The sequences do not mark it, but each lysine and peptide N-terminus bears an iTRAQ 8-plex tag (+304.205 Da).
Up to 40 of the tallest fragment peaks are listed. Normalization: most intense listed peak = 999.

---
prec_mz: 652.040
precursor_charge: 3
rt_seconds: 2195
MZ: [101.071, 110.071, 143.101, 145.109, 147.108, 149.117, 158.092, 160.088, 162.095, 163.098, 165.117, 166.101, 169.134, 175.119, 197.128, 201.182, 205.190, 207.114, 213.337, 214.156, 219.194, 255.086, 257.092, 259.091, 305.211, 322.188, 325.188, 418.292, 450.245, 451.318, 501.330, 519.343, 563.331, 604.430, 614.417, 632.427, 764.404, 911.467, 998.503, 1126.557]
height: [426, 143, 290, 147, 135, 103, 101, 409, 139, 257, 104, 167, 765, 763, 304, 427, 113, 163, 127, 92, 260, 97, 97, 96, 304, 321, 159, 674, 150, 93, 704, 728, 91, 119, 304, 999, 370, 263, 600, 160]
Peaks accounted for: y1 +R (175.119); y2 +F (322.188); y3 +Q (450.245); y4 +L (563.331); y6 +SN (764.404); y7 +F (911.467); y8 +S (998.503); y9 +Q (1126.557); b1 +I (418.292); b2 +T (519.343); b3 +I (632.427); y1-NH3 (158.092); b2-H2O (501.330); b3-H2O (614.417); a3 (604.430); int PV-CO (169.134); int PV (197.128); int PVQ (325.188); imm(Q) (101.071); cleaved tag (305.211)
Top hit: ITIPVQSFSNLQFR
Assignment confidence: very high, 99%
Formula: C83[13C]7H144N23[15N]O24
Explained intensity: 71%
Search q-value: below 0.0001
Precursor neutral mass: 1953.098 Da

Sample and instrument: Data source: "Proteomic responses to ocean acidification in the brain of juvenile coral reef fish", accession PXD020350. Sample source (organism): Acanthochromis polyacanthus. Conditions of this sample: material: whole brain; time: juvenile, 5 weeks old; extract: protein, tryptic peptides, SCX fractionated; mixed channels: control and elevated CO2 (short-term, long-term, inter-generational) for sensitive and tolerant parental phenotypes. Peptides were produced with trypsin as the protease. MS instrument: Q Exactive HF.